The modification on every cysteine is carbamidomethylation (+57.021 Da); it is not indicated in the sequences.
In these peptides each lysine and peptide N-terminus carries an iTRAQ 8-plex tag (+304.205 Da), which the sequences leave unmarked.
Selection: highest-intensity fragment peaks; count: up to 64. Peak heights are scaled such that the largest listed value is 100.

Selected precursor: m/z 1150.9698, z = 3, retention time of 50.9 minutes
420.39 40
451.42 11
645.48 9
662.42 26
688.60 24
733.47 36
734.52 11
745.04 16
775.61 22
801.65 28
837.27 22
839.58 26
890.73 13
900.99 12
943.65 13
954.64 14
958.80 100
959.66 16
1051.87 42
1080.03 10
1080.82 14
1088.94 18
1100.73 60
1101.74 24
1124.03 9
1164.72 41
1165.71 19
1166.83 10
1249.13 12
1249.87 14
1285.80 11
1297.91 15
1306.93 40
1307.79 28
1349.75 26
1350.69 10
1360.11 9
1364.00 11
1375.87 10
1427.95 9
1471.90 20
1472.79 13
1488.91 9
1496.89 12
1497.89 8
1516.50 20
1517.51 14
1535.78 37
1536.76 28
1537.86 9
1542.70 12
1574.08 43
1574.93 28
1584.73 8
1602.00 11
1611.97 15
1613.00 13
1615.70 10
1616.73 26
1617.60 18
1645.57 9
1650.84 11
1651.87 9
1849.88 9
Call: DAGNAPLKILAQDGEGQPIDIQM[+15.9949]K (confidence 0.99)
PTMs: oxidation on M23
Monoisotopic mass: 3449.8956 Da
Precursor mass error: -2.3 ppm
Bonds covered: 16 of 23
From protein: Filamin B (Flnb, A0A0G2JXT8)
Location: 674-697
Residues whose order the peaks leave open: A2-N4, P6-L7, G14-E15, P18-I19, I21-M23
Peak labels:
  420.39 b1+
  451.42 y1+
  662.42 b4+
  688.60 b8++
  733.47 b5+
  734.52 b5+ iso1
  745.04 b9++
  801.65 b10++
  837.27 b11++
  839.58 y4+
  900.99 b12++ or y19-H2O+++
  943.65 b7+
  954.64 y5+
  958.80 b13++
  1051.87 b15++
  1080.03 b16++
  1164.72 y7+
  1165.71 y7+ iso1
  1249.13 b19++
  1297.91 b20-H2O++
  1306.93 b20++
  1349.75 y9+
  1350.69 y9+ iso1
  1360.11 y19++
  1375.87 b8+
  1471.90 b9-NH3+ or y22-H2O++
  1488.91 b9+
  1516.50 y23++
  1535.78 y11+
  1536.76 y11+ iso1
  1574.08 a10+
  1602.00 b10+
  1650.84 y12+
  1651.87 y12+ iso1
  1849.88 y14+

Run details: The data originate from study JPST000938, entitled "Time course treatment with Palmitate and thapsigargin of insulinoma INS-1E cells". Species: Rattus rattus. Recorded for this sample: material: INS-1E insulinoma cells; strain: INS-1E. Proteins were subjected to digestion with trypsin. Fragmentation by CID; spectra measured on LTQ Orbitrap Velos. Fragments were measured at unit resolution, so match them within 0.5 m/z.